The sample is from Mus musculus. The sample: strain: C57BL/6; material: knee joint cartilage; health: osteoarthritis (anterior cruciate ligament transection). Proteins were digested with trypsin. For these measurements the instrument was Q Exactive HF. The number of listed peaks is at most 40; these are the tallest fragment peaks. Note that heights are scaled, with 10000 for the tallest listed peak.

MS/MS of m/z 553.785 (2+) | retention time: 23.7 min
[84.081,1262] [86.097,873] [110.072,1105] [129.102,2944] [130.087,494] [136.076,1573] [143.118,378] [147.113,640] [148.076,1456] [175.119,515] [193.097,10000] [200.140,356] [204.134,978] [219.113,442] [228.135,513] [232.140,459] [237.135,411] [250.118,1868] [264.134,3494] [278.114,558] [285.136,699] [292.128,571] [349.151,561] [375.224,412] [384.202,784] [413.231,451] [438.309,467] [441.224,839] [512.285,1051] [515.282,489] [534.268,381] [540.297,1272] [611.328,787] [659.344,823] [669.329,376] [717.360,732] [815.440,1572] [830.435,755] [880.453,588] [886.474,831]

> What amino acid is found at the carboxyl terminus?
That is lysine (K).

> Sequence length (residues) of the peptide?
Number of residues: 9.

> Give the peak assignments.
147.113 is y1 | 375.224 is y3 | 512.285 is y4 | 659.344 is y5 | 815.440 is y7 | 886.474 is y8 | 292.128 is b2 | 349.151 is b3 | 129.102 is y1-18 | 130.087 is y1-17 | 193.097 is a1 | 264.134 is a2 | 228.135 is int AGV | 237.135 is int HV | 285.136 is int FH | 384.202 is int VFH | 441.224 is int GVFH | 84.081 is immonium K-17 | 110.072 is immonium H | 136.076 is immonium Y

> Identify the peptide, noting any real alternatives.
[+57.0215]-YAGVFHVEK
Assignment confidence: high

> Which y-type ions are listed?
y1, y3, y4, y5, y7 and y8.

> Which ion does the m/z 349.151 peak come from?
The peak at m/z 349.151 belongs to b3, i.e. the first 3 residues (YAG), charge 1+.

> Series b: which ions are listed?
b2 and b3.